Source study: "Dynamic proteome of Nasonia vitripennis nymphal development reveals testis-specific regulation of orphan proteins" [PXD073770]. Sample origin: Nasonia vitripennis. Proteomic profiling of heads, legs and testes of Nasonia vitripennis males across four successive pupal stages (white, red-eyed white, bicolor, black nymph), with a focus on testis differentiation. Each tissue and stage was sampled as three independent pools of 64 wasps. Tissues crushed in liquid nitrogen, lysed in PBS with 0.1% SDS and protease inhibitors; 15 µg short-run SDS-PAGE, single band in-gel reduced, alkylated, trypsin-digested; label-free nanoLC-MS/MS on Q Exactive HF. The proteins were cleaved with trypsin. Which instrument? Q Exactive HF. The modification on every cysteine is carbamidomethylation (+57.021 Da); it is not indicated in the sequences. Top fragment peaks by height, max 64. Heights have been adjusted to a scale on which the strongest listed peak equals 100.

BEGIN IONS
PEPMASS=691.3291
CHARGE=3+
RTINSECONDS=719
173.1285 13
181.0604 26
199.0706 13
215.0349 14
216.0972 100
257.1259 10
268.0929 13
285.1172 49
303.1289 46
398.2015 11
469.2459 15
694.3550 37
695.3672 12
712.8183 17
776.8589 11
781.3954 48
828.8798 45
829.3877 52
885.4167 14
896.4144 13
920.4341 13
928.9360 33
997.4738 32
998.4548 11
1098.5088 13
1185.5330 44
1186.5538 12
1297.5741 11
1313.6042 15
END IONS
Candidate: SQSISQQQSTTDSPQHQGK (near certain)
Elemental formula: C82H134N28O35
Monoisotopic mass: 2070.9566 Da
Explained intensity: 84%
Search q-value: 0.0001
Taxon: Nasonia vitripennis
Precursor neutral mass: 2070.965 Da
Residues the ladder does not order: S1-Q2, S5-Q7, P14-Q15, H16-K19
Ions assigned:
199.0706  b2-17
216.0972  b2
285.1172  b3-18
303.1289  b3
398.2015  b4-18
469.2459  y4
694.3550  y6
712.8183  y13-17^2
776.8589  y14-17^2
781.3954  y7
828.8798  y15^2
829.3877  y15^2 13C
885.4167  y16^2
896.4144  y8
920.4341  y17-17^2
928.9360  y17^2
997.4738  y9
1098.5088  y10
1185.5330  y11
1313.6042  y12